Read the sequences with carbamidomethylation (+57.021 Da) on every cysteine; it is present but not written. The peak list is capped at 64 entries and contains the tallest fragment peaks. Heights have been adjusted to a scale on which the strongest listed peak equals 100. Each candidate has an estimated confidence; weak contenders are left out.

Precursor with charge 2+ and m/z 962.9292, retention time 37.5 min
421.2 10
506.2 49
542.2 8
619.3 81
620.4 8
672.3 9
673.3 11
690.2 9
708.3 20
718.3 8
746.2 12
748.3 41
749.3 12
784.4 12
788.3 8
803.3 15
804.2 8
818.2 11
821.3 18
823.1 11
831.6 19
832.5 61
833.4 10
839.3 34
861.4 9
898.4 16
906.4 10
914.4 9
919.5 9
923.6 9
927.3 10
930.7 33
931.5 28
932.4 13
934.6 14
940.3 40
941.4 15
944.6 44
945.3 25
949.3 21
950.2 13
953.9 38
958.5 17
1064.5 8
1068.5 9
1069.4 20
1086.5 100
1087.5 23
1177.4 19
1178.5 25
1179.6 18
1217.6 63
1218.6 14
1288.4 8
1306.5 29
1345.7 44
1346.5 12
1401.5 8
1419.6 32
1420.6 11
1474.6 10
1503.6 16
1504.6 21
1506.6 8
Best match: MMSTEQMQPLELSEDR
Certainty: 99%
Mods: none
Elemental formula: C77H129N21O30S3
Monoisotopic mass: 1923.8376 Da
Explained intensity: 57%
Backbone bonds with an ion: 10 of 15
Measured neutral mass: 1923.844 Da
Residues whose order the peaks leave open: M1-T4, E14-R16
Ion assignments:
421.2 10 [?]
506.2 49 [y4]
542.2 8 [?]
619.3 81 [y5]
620.4 8 [y5 iso1]
672.3 9 [?]
673.3 11 [y11++]
690.2 9 [b6-H2O]
708.3 20 [b6]
718.3 8 [?]
746.2 12 [?]
748.3 41 [y6]
749.3 12 [y6 iso1]
784.4 12 [?]
788.3 8 [?]
803.3 15 [?]
804.2 8 [?]
818.2 11 [?]
821.3 18 [b7-H2O]
823.1 11 [?]
831.6 19 [?]
832.5 61 [?]
833.4 10 [?]
839.3 34 [b7]
861.4 9 [y7]
898.4 16 [?]
906.4 10 [?]
914.4 9 [?]
919.5 9 [?]
923.6 9 [?]
927.3 10 [?]
930.7 33 [?]
931.5 28 [?]
932.4 13 [?]
934.6 14 [?]
940.3 40 [?]
941.4 15 [?]
944.6 44 [?]
945.3 25 [?]
949.3 21 [b8-H2O]
950.2 13 [b8-H2O iso1]
953.9 38 [precursor-H2O++]
958.5 17 [y8]
1064.5 8 [b9]
1068.5 9 [y9-H2O]
1069.4 20 [?]
1086.5 100 [y9]
1087.5 23 [y9 iso1]
1177.4 19 [b10]
1178.5 25 [?]
1179.6 18 [?]
1217.6 63 [y10]
1218.6 14 [y10 iso1]
1288.4 8 [b11-H2O]
1306.5 29 [b11]
1345.7 44 [y11]
1346.5 12 [y11 iso1]
1401.5 8 [b12-H2O]
1419.6 32 [b12]
1420.6 11 [b12 iso1]
1474.6 10 [y12]
1503.6 16 [?]
1504.6 21 [?]
1506.6 8 [b13]

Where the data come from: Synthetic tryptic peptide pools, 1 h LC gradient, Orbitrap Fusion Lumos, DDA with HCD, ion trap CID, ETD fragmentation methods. Experimental condition: run type: standard; material: synthetic tryptic peptide pool. Fragmentation: CID. Fragment masses are of low resolution, good to about 0.5 m/z. The peptides are synthetic standards.